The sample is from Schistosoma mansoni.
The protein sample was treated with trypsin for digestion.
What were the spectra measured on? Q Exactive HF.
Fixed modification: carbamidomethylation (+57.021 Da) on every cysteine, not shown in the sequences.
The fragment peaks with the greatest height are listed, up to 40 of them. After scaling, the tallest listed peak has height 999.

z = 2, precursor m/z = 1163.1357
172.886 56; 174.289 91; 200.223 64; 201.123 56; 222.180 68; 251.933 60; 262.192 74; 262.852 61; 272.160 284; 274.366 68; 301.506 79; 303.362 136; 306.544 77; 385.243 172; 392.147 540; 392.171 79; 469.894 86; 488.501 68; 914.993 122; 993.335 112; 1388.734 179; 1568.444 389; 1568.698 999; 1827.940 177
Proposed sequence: TVALIPGDGIGPEISAAVQEIFK (prob. 0.60)
Observed mass: 2324.257 Da
Explained peaks:
b2: 201.12
b3: 272.16
b4: 385.24
y13: 1388.73
y18: 1827.94